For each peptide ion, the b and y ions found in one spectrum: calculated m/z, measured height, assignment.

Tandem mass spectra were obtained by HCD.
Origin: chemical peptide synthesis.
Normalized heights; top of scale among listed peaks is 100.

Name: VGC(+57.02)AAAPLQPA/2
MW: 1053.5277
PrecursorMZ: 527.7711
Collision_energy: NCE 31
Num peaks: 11
187.108 100 y2
315.166 2 y3
317.128 3 b3
428.250 11 y4
459.202 4 b5
525.303 4 y5
530.239 16 b6
596.340 1 y6
627.292 4 b7
740.376 5 b8
868.435 6 b9

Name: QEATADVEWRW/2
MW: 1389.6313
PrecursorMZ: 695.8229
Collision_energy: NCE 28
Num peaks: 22
205.097 7 y1
258.108 37 b2
329.146 24 b3
361.198 22 y2
430.193 7 b4
481.230 1 y7²⁺
501.230 2 b5
531.754 4 y8²⁺
547.278 53 y3
567.272 2 y9²⁺
593.778 15 b10²⁺
616.257 2 b6
676.320 66 y4
715.326 1 b7
775.389 59 y5
844.368 2 b8
890.416 100 y6
961.453 82 y7
1062.500 58 y8
1133.537 88 y9
1186.549 1 b10
1262.580 9 y10

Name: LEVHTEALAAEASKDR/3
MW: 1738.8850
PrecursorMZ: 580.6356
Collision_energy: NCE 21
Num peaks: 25
175.119 4 y1
243.134 12 b2
288.659 1 y5²⁺
290.146 1 y2
342.202 2 b3
388.698 2 y7²⁺
424.217 1 y8²⁺
479.261 4 b4
482.759 3 b9²⁺
505.273 4 y4
516.278 1 y10²⁺
518.277 3 b10²⁺
576.310 7 y5
580.309 100 b5
580.799 78 y11²⁺
582.798 5 b11²⁺
631.323 16 y12²⁺
699.852 25 y13²⁺
705.353 4 y6
749.386 22 y14²⁺
776.390 1 y7
783.394 5 b15²⁺
813.908 4 y15²⁺
893.473 3 b8
964.510 1 b9

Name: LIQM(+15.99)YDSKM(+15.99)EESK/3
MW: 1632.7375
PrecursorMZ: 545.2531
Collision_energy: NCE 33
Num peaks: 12
147.113 64 y1
227.175 50 b2
234.145 45 y2
427.700 46 y7²⁺
566.745 24 y9²⁺
639.265 14 y5
640.263 42 y10²⁺
704.292 100 y11²⁺
760.834 42 y12²⁺
767.360 29 y6
780.360 22 b6
1132.483 13 y9

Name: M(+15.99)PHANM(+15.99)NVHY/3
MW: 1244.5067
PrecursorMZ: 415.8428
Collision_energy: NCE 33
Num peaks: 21
182.081 42 y1
191.581 2 b3²⁺
245.095 6 b2
284.121 12 b5²⁺
319.140 100 y2
357.639 4 b6²⁺
382.154 15 b3
397.169 2 y6²⁺
414.660 2 b7²⁺
418.208 24 y3
432.687 2 y7²⁺
453.191 7 b4
501.217 12 y8²⁺
532.251 22 y4
549.743 8 y9²⁺
567.234 19 b5
679.287 5 y5
714.270 3 b6
793.330 5 y6
828.313 5 b7
864.367 8 y7

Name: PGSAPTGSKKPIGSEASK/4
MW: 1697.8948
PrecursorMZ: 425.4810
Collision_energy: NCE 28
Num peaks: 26
147.113 24 y1
155.081 12 b2
234.145 13 y2
242.114 7 b3
305.182 18 y3
313.151 100 b4
394.711 18 y8²⁺
396.891 8 y12³⁺
410.203 9 b5
430.574 7 y13³⁺
434.225 10 y4
456.251 12 b10²⁺
458.759 14 y9²⁺
462.924 53 y14³⁺
486.603 26 y15³⁺
489.260 12 b16³⁺
511.251 10 b6
518.270 11 b17³⁺
521.257 15 y5
534.621 43 y17³⁺
566.322 11 y11²⁺
578.278 72 y6
594.833 78 y12²⁺
645.357 37 y13²⁺
693.883 58 y14²⁺
788.415 33 y8

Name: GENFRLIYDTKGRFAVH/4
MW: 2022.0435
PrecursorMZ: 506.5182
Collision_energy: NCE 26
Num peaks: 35
156.077 100 y1
187.071 23 b2
255.145 5 y2
272.161 1 y7³⁺
301.114 2 b3
302.646 3 b5²⁺
305.843 9 y8³⁺
326.182 1 y3
343.690 4 y6²⁺
359.188 4 b6²⁺
398.540 7 y10³⁺
407.738 75 y7²⁺
415.730 3 b7²⁺
436.235 1 y11³⁺
458.262 20 y8²⁺
473.251 1 y4
497.261 1 b8²⁺
515.775 17 y9²⁺
517.607 1 b13³⁺
525.963 5 y13³⁺
574.986 17 y14³⁺
590.309 5 b15³⁺
597.307 45 y10²⁺
604.284 6 b5
605.299 6 b10²⁺
613.000 83 y15³⁺
623.332 39 b16³⁺
629.352 5 y5
653.849 5 y11²⁺
656.015 3 y16³⁺
686.373 5 y6
717.368 9 b6
830.452 5 b7
884.960 10 b15²⁺
1108.542 6 b9

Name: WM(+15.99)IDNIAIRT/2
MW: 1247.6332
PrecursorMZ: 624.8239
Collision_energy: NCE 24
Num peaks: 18
120.066 1 y1
276.167 42 y2
334.122 80 b2
389.251 16 y3
447.206 14 b3
460.288 49 y4
531.784 8 y9²⁺
562.233 6 b4
565.295 25 b9²⁺
573.372 12 y5
676.276 4 b5
687.415 20 y6
789.360 8 b6
802.442 41 y7
860.397 3 b7
915.526 100 y8
973.481 5 b8
1062.561 17 y9

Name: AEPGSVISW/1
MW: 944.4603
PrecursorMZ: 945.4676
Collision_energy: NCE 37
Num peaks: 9
201.087 45 b2
205.097 49 y1
292.129 100 y2
298.140 7 b3
355.161 11 b4
405.213 6 y3
541.262 35 b6
654.346 5 b7
745.388 16 y7